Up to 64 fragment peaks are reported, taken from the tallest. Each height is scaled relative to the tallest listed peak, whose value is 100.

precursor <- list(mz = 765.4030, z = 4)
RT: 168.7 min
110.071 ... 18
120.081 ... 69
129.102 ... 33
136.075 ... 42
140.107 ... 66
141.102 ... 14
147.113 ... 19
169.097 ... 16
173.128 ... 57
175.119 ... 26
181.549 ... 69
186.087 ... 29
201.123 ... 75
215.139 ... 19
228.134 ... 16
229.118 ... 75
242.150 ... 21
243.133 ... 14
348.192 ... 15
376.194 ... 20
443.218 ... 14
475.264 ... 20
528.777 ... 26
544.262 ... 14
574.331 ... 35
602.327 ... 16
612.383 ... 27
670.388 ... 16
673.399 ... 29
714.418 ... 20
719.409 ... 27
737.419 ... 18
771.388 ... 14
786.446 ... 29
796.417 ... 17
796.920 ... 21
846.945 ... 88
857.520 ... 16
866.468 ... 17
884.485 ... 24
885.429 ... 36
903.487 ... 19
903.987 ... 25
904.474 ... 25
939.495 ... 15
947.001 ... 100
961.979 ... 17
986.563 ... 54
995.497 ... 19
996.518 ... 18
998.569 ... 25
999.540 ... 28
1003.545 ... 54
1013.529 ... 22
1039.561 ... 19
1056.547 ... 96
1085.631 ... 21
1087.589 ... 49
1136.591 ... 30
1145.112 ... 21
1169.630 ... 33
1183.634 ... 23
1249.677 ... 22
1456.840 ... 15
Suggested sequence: VELSDVQNPAISITENVLHFK(+56.03)AQGHGAK
Estimated confidence: very low, 35%
Lower-ranked matches: nothing close
Neutral mass: 3057.583 Da
Annotated peaks: [(147.113, "y1"), (999.540, "y9"), (1136.591, "y10"), (1249.677, "y11"), (796.417, "y14 2+"), (846.945, "y15 2+"), (903.487, "y16 2+"), (947.001, "y17 2+"), (1003.545, "y18 2+"), (1087.589, "y20 2+"), (229.118, "b2"), (544.262, "b5"), (771.388, "b7"), (885.429, "b8"), (129.102, "y1-H2O"), (201.123, "a2"), (110.071, "imm. H"), (120.081, "imm. F"), (796.920, "y14 2+ iso1"), (903.987, "y16 2+ iso1")]

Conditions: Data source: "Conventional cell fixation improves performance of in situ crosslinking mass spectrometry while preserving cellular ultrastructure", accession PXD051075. Species listed for the study: Escherichia coli and Homo sapiens. Conditions of this sample: strain: A549; material: cells; treatment: no fixation; dose: 1 mM labeling reagent; time: 30 min labeling; medium: Ham's F-12K with 10% FBS. The digesting enzyme was trypsin. Instrument: Orbitrap Eclipse; fragmentation: HCD.